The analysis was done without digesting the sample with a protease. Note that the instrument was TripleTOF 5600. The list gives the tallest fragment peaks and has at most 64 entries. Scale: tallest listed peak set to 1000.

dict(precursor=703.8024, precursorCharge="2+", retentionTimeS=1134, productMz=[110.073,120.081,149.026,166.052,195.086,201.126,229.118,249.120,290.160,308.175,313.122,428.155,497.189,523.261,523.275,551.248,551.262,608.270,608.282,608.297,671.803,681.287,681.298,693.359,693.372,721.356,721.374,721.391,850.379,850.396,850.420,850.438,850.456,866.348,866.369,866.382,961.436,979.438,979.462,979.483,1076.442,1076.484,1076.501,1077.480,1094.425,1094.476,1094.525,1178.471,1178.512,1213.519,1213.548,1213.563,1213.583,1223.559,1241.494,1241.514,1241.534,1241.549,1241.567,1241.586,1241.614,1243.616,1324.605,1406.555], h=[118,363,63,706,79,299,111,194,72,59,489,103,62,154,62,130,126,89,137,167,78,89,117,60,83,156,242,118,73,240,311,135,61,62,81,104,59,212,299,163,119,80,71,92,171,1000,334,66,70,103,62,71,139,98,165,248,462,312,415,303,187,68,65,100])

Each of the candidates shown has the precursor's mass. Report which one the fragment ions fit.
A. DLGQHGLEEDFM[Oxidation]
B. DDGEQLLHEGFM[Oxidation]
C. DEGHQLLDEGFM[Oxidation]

DLGQHGLEEDFM[Oxidation], choice A.

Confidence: firm
Interpreted peaks: 110.073 -> immonium H, 120.081 -> immonium F, 166.052 -> y1, 195.086 -> int HG, 201.126 -> a2, 229.118 -> b2, 249.120 -> y2-CH4SO, 308.175 -> int HGL, 313.122 -> y2, 428.155 -> y3, 497.189 -> y8++, 523.261 -> a5, 551.262 -> b5, 608.282 -> b6, 671.803 -> precursor-CH4SO++, 693.372 -> a7, 721.356 -> b7, 850.396 -> b8, 961.436 -> b9-H2O, 979.438 -> b9, 1076.484 -> b10-H2O, 1077.480 -> b10-NH3, 1094.476 -> b10, 1178.471 -> y10, 1213.548 -> a11, 1223.559 -> b11-H2O, 1241.549 -> b11